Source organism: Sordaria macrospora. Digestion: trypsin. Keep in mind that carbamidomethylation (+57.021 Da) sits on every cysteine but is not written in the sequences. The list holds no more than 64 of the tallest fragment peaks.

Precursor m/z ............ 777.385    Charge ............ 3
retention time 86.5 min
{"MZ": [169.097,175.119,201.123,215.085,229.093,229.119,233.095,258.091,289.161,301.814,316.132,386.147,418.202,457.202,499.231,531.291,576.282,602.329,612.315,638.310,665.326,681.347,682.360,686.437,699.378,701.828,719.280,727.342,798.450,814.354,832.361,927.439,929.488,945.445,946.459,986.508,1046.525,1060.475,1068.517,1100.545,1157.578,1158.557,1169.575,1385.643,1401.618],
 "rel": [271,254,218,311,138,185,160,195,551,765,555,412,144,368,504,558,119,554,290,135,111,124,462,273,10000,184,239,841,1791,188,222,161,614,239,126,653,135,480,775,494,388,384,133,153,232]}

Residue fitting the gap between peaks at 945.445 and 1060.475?
That is a gap of 115.030, so it matches aspartate (D) (residue mass 115.027).

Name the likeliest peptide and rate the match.
#1 MTTPCQLIDLGNGMVPALENR: very high, 99%

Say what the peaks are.
int PA = 169.097, y1 = 175.119, int ID-28 = 201.123, b2-18 = 215.085, int GNG = 229.093, int ID = 229.119, b2 = 233.095, int PC = 258.091, y2 = 289.161, b3-18 = 316.132, int PCQ = 386.147, y3 = 418.202, int PCQL = 499.231, y4 = 531.291, y5 = 602.329, int PCQLI = 612.315, y6-17 = 682.360, y6 = 699.378, b6 = 719.280, int PCQLID = 727.342, y7 = 798.450, b7-18 = 814.354, b7 = 832.361, b8-18 = 927.439, y8 = 929.488, b8 = 945.445, y9 = 986.508, b9 = 1060.475, y10 = 1100.545, y11 = 1157.578

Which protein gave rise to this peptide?
histidine kinase (SMACR_00616, A0A8S8ZHC5), residues 1054 to 1074.

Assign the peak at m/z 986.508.
It is y9 at m/z 986.508: the last 9 residues (GMVPALENR), charge 1+.

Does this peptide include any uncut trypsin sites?
There are none.

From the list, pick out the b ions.
b2, b6, b7, b8 and b9.